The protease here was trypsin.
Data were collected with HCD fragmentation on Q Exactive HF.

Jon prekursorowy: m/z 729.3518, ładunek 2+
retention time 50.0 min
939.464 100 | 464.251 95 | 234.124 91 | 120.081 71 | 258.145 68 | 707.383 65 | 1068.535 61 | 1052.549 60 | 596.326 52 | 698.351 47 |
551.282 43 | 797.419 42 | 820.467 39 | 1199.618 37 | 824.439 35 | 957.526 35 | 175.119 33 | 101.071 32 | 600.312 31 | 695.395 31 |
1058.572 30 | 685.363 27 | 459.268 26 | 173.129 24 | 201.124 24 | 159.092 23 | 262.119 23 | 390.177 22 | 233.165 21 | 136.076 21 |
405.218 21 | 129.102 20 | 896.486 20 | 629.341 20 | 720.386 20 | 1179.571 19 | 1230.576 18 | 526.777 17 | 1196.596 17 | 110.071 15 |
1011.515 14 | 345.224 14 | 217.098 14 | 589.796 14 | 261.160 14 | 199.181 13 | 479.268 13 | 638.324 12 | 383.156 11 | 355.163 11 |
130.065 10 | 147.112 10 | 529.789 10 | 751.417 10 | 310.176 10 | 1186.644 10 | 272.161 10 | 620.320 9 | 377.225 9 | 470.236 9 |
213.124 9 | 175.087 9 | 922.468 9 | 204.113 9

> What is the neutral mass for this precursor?
1456.689 Da, calculated as (m/z − 1.00728) × 2.

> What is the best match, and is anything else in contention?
{"NFQGDVVFSPGYK": 0.90}

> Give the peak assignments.
101.071: imm. Q, 120.081: imm. F, 129.102: y1-H2O, 136.076: imm. Y, 147.112: y1, 234.124: a2, 262.119: b2, 310.176: y2, 390.177: b3, 464.251: y4, 551.282: y5, 589.796: y11-H2O 2+, 698.351: y6, 797.419: y7, 896.486: y8, 1011.515: y9, 1068.535: y10, 1179.571: y11-NH3, 1196.596: y11

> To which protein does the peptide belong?
Energy-dependent translational throttle protein EttA (ettA, A0A1H4QLP4, Maribacter dokdonensis), residues 62 to 74.